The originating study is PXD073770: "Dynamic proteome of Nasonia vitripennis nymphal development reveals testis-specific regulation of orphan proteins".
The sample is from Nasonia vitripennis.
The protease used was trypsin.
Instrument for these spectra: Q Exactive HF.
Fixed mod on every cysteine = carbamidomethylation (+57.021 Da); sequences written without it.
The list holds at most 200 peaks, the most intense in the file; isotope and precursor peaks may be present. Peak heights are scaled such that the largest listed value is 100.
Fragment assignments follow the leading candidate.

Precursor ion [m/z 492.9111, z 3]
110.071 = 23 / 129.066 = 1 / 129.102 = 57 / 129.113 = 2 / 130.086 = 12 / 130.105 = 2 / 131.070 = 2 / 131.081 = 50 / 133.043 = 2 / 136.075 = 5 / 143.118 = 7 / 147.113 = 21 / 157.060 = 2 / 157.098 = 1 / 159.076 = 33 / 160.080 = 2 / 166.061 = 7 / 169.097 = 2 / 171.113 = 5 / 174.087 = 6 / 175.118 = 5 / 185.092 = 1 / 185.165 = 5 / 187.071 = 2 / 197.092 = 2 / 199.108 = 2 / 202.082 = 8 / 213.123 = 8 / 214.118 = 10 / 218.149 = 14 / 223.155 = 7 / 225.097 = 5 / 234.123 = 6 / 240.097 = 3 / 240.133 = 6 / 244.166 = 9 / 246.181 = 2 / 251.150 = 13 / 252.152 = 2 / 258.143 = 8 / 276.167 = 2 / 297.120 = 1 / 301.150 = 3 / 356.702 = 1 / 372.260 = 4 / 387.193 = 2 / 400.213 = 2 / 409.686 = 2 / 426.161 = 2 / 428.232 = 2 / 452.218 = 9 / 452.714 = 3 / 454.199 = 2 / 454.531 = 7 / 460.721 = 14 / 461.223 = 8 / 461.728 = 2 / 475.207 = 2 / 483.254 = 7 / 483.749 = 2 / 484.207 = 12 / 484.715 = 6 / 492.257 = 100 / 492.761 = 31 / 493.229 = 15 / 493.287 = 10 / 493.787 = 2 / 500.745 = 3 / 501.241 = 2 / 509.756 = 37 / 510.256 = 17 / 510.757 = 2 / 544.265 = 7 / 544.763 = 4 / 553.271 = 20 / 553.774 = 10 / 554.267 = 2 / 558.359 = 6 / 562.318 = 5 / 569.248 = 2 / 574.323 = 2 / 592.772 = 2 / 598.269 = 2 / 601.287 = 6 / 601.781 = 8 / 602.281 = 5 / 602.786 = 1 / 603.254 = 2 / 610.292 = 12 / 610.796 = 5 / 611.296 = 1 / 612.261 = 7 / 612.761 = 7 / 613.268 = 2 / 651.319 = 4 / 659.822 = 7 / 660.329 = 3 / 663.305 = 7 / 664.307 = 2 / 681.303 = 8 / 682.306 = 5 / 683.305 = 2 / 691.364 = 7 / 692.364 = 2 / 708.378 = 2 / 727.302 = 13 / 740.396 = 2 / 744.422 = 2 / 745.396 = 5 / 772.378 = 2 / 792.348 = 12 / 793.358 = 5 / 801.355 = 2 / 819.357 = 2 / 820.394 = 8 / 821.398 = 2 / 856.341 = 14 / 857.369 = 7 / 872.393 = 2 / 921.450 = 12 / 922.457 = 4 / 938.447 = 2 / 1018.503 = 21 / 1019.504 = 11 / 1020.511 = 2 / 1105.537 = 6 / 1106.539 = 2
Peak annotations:
- y1, 147.113
- y2, 218.149
- y5, 562.318
- y6, 691.364
- y8, 921.450
- y9, 1018.503
- y9++, 509.756
- y10, 1105.537
- y10++, 553.271
- y11++, 610.292
- y12++, 659.822
- b2, 159.076
- b3, 258.143
- y1-H2O, 129.102
- y1-NH3, 130.086
- y8-NH3++, 452.714
- y9-H2O++, 500.745
- y10-H2O++, 544.265
- y11-H2O++, 601.287
- y11-NH3++, 601.781
- y12-NH3++, 651.319
- b3-H2O, 240.133
- a2, 131.081
- internal AV-CO, 143.118
- internal SP-CO, 157.098
- internal AV, 171.113
- internal NS-CO, 174.087
- internal SP, 185.092
- internal PT, 199.108
- internal NS, 202.082
- internal VN, 214.118
- internal VNS, 301.150
- y1-H2O isotope, 130.105
- b2 isotope, 160.080
- y9++ isotope, 510.256
- y9++ 2nd isotope, 510.757
- y10-H2O++ isotope, 544.763
- y10++ isotope, 553.774
- y11-NH3++ isotope, 602.281
- y11-NH3++ 2nd isotope, 602.786
- y11++ isotope, 610.796
- y11++ 2nd isotope, 611.296
- y12++ isotope, 660.329
- y6 isotope, 692.364
- y8 isotope, 922.457
- y9 isotope, 1019.504
- y9 2nd isotope, 1020.511
- y10 isotope, 1106.539
Top hit: SAVNSPTEESKEAK (0.99)
Molecular formula: C60H101N17O26
Share of listed intensity explained: 48%
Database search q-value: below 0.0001
Protein match: Uncharacterized protein (100119412, A0A7M7G403)
Taxon: Nasonia vitripennis
Neutral mass: 1475.711 Da
Order not fixed by the main ion series: S1-A2, T7-E8, S10-E12